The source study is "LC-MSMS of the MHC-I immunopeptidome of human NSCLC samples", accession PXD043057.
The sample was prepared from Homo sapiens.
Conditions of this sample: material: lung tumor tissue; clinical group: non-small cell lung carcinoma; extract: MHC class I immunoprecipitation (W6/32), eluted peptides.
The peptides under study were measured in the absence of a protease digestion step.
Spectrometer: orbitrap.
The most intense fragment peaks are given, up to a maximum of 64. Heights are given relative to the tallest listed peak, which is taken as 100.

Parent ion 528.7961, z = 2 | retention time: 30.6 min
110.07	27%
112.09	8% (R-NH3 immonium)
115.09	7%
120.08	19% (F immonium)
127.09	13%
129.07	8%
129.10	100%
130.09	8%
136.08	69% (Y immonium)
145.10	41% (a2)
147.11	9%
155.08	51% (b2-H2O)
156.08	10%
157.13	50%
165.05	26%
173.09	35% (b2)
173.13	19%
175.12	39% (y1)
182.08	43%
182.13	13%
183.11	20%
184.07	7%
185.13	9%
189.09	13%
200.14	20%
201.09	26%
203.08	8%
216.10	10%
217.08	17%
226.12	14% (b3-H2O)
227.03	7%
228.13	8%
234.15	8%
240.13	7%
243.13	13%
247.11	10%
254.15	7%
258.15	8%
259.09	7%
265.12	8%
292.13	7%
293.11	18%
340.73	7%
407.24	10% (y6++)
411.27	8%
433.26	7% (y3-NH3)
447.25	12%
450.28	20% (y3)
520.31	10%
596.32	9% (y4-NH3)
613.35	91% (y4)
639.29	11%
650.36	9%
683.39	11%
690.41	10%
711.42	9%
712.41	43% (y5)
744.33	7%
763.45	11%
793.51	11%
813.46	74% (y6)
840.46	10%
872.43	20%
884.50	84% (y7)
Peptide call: ATATVYFKR
Confidence: very high, 99%
Mods: none; Mass error: +1.2 ppm; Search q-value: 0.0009; Species: Homo sapiens; Precursor neutral mass: 1055.578 Da; Stretches of unproven order: A1-T2, F7-K8